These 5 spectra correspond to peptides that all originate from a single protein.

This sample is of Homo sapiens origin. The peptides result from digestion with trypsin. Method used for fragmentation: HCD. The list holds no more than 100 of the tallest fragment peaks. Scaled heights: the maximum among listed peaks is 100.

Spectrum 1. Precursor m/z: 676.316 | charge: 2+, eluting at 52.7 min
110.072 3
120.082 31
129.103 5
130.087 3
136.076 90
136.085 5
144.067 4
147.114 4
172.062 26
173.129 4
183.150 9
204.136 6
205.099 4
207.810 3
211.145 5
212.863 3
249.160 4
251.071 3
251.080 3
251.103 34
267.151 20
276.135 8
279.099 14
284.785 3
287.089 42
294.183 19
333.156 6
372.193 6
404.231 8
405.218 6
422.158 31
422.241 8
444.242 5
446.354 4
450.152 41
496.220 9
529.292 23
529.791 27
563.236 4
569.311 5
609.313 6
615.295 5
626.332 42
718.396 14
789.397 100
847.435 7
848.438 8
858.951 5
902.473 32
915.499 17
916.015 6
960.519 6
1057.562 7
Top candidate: [Acetyl]-EDYIYGFQFK, probability 99%
Fragment ions:
789.397: y6
136.076: imm. Y
287.089: b2
626.332: y5
450.152: b3
251.103: DY-CO internal
902.473: y7
422.158: a3
120.082: imm. F
172.062: b1
294.183: y2
279.099: DY internal
496.220: YGFQ internal
276.135: FQ internal
404.231: y3-H2O
422.241: y3
405.218: y3-NH3
333.156: GFQ internal
569.311: y4
129.103: y1-H2O
144.067: a1
563.236: b4
205.099: GF internal
147.114: y1
130.087: y1-NH3

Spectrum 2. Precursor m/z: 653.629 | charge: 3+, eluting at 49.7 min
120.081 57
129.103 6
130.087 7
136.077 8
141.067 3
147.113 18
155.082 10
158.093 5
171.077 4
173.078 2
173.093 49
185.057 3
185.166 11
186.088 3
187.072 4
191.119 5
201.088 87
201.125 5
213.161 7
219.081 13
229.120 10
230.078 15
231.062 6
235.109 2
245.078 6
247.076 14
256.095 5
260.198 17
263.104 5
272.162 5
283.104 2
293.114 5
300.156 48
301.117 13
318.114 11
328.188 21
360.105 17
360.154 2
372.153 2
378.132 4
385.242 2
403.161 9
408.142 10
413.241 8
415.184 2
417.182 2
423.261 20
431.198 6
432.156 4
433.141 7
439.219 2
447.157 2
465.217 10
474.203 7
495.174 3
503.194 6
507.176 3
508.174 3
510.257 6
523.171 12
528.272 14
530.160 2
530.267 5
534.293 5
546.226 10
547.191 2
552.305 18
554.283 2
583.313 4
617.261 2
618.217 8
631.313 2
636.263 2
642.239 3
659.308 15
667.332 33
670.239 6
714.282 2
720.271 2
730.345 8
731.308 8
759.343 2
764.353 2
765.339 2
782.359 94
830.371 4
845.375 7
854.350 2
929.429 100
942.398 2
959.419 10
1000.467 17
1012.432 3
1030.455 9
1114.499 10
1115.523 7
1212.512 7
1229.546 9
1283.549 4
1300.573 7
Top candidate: AEVLDMADNAFDDEYLK, probability 99%
Fragment ions:
929.429: y7
782.359: y6
201.088: b2
120.081: imm. F
173.093: a2
300.156: b3
667.332: y5
328.188: VLD internal
423.261: y3
147.113: y1
552.305: y4
1000.467: y8
360.105: DDE internal
260.198: y2
659.308: b6
230.078: DN internal
528.272: b5
247.076: DM internal
219.081: DM-CO internal
301.117: ADN internal
523.171: DDEY internal
318.114: DMA internal
185.166: VL-CO internal
1114.499: y9
465.217: y7^2
959.419: b9
408.142: DEY internal
229.120: EV internal
1030.455: b10
1229.546: y10
413.241: b4
730.345: b7
136.077: imm. Y
845.375: b8
1300.573: y11
1212.512: y10-NH3
130.087: y1-NH3
213.161: VL internal
433.141: DMAD internal
510.257: b5-H2O
231.062: DD internal
431.198: LDMA internal
245.078: DE internal
129.103: y1-H2O
534.293: y4-H2O
158.093: NA-CO internal
272.162: a3
293.114: EY internal
263.104: FD internal
201.125: EV-CO internal
1283.549: y11-NH3
187.072: AD internal
378.132: FDD internal
830.371: y14^2
432.156: MADN internal
186.088: NA internal
507.176: FDDE internal
942.398: b9-NH3
764.353: y6-H2O
765.339: y6-NH3
372.153: ADNA internal
631.313: a6
235.109: FD-CO internal

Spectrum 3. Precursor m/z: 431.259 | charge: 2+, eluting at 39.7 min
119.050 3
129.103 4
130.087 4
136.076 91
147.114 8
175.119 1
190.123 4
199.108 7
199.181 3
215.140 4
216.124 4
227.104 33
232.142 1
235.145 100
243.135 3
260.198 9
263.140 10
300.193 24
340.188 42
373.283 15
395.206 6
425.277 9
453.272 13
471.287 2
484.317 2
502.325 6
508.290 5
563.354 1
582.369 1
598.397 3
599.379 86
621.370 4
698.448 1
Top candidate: YVPQ[Deamidated]LLK, probability 99%
Fragment ions:
235.145: a2
136.076: imm. Y
599.379: y5
340.188: PQ[Deamidated]L internal
227.104: PQ[Deamidated] internal
300.193: y5^2
373.283: y3
453.272: PQ[Deamidated]LL internal
263.140: b2
260.198: y2
147.114: y1
199.108: PQ[Deamidated]-CO internal
502.325: y4
129.103: y1-H2O
215.140: Q[Deamidated]L-CO internal
130.087: y1-NH3
243.135: Q[Deamidated]L internal
484.317: y4-H2O
698.448: y6

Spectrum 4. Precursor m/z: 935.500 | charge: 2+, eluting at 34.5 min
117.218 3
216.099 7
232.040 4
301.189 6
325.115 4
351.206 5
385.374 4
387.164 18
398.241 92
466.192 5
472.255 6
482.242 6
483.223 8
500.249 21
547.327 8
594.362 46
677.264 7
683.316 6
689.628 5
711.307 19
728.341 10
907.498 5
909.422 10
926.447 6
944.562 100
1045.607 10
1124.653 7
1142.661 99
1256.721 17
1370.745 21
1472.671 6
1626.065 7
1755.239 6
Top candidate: SQGNINNPTPGPVPVPGPK, probability 99%
Fragment ions:
944.562: y10
1142.661: y12
398.241: y4
594.362: y6
1370.745: y14
500.249: b5
711.307: b7-NH3
387.164: b4
1256.721: y13
909.422: b9-NH3
728.341: b7
1045.607: y11
483.223: b5-NH3
547.327: PGPVPV internal
216.099: b2
1124.653: y12-H2O
472.255: a5
926.447: b9
301.189: y3
482.242: b5-H2O
351.206: PGPV internal

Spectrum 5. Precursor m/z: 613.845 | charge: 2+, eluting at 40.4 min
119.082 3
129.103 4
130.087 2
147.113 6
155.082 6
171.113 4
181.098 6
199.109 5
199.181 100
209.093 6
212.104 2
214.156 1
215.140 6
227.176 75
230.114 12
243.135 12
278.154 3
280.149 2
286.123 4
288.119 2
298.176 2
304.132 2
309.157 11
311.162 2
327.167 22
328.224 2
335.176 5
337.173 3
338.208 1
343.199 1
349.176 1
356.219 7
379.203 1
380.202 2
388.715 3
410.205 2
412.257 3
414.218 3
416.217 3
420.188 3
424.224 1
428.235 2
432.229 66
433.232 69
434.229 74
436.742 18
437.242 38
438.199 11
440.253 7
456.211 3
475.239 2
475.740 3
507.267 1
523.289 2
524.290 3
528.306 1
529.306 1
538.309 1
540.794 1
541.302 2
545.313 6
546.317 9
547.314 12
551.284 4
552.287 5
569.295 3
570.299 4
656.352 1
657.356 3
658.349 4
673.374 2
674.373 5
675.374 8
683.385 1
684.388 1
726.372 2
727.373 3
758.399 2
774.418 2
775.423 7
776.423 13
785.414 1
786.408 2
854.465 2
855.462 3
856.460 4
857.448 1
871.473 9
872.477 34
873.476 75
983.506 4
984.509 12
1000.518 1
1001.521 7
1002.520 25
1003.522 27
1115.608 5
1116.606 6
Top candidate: ILEPTQIPGMK, probability 99%
Fragment ions:
199.181: a2
227.176: b2
432.229: y4
327.167: PTQ internal
309.157: PTQ-H2O internal
871.473: y8
440.253: PTQI internal
356.219: b3
545.313: y5
147.113: y1
335.176: y3
286.123: PGM internal
129.103: y1-H2O
278.154: y2
456.211: EPTQ internal
414.218: y4-H2O
673.374: y6
130.087: y1-NH3
328.224: a3
774.418: y7
656.352: y6-NH3
1000.518: y9
343.199: TQI internal
379.203: y7-NH3^2
338.208: b3-H2O

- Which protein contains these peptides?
  Ecto-ADP-ribosyltransferase 3 (ART3, Q13508).

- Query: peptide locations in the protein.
  AEVLDMADNAFDDEYLK (26-42), YVPQLLK (51-57), EDYIYGFQFK (127-136), ILEPTQIPGMK (316-326), SQGNINNPTPGPVPVPGPK (338-356).

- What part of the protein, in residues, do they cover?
  64 of 389 amino acid residues (16%).